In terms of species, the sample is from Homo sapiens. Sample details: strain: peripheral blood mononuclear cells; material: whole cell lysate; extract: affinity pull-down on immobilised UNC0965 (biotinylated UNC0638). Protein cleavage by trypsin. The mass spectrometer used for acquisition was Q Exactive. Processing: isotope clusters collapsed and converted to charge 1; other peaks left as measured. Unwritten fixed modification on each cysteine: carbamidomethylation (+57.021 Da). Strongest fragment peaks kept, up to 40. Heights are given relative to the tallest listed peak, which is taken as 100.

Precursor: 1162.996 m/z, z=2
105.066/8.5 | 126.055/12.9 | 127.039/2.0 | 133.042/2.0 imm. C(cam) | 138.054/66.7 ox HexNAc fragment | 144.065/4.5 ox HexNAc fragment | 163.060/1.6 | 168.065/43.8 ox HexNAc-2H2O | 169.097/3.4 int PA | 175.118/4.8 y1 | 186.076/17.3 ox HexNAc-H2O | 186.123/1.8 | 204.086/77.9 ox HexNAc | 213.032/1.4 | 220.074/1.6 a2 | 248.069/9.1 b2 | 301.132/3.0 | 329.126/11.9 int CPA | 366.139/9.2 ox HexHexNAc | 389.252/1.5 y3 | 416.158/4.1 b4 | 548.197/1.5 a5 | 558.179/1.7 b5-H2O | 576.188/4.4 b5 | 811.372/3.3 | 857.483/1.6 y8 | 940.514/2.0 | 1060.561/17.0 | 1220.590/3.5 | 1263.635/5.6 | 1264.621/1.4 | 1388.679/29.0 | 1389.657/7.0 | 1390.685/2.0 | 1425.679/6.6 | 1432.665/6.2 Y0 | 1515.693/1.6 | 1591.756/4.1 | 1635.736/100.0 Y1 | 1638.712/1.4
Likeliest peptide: SCPACPGSN[Glycan:HexNAc2Hex3]ITIR (confidence 90%)
Explained intensity: 76%
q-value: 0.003
Measured neutral mass: 2323.977 Da
Residues whose order the peaks leave open: S1-C2, P3-A4, P6-I10, T11-I12